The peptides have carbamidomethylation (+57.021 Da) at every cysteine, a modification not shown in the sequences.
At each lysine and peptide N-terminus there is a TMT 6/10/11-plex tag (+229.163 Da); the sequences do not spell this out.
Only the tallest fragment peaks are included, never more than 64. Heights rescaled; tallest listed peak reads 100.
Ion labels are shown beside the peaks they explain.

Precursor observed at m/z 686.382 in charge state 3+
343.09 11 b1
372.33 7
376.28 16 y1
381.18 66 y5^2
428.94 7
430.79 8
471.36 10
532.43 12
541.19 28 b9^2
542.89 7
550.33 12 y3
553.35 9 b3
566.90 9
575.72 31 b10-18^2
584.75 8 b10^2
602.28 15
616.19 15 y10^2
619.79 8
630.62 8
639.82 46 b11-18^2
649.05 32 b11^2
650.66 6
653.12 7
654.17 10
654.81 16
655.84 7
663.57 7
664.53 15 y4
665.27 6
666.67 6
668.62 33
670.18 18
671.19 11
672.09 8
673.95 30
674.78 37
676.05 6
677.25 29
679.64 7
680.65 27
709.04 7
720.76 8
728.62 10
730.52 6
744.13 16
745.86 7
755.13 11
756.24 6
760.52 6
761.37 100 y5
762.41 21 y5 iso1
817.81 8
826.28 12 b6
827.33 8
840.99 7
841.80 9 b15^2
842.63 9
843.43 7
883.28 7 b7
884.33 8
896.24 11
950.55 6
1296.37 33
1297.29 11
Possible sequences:
  LPLSGEGPTSQPNSSK	0.50
  LPISGEGPTSQPNSSK	0.50
Leucine and isoleucine cannot be told apart here.

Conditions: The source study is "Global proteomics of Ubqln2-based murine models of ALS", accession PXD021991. The study covers Homo sapiens and Mus musculus. Enzyme used for proteolysis: trypsin. Fragmentation technique: CID. Fragment tolerance: 0.5 m/z.